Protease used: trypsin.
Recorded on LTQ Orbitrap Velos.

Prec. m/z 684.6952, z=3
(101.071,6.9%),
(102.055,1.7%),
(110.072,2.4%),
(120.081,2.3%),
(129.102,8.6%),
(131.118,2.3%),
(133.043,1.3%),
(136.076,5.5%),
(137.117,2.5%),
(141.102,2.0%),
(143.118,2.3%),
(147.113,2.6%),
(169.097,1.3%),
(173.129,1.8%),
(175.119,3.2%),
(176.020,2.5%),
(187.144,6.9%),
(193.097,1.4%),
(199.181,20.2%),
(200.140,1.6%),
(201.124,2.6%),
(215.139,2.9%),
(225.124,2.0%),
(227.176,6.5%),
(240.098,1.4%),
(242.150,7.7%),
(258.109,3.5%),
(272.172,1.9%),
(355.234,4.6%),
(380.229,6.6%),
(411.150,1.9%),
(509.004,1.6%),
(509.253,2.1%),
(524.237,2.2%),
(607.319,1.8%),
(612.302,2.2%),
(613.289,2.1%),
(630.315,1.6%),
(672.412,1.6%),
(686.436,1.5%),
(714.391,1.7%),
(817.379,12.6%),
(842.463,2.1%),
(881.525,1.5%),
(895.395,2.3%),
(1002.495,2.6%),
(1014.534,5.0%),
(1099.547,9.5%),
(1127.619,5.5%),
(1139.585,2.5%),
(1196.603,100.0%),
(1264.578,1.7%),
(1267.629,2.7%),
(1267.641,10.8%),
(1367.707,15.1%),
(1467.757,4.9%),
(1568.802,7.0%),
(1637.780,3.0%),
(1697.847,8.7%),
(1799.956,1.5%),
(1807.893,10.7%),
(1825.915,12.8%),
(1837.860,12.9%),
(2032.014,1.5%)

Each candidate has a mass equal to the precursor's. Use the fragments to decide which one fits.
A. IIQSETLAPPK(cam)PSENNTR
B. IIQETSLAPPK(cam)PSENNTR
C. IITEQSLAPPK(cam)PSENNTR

Pick B, IIQETSLAPPK(cam)PSENNTR.

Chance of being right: 90%
Ion assignments: 175.119 = y1 +R | 817.379 = y7 | 1002.495 = y8 +K(cam) | 1099.547 = y9 +P | 1196.603 = y10 +P | 1267.641 = y11 +A | 1467.757 = y13 +SL | 1568.802 = y14 +T | 1697.847 = y15 +E | 1825.915 = y16 +Q | 227.176 = b2 +II | 355.234 = b3 +Q | 1807.893 = y16-H2O | 199.181 = a2 | 141.102 = internal AP-CO | 169.097 = internal AP | 173.129 = internal SL-CO | 201.124 = internal SL | 240.098 = internal QE-H2O | 242.150 = internal IQ | 258.109 = internal QE | 380.229 = internal PPK(cam) | 101.071 = imm. Q | 102.055 = imm. E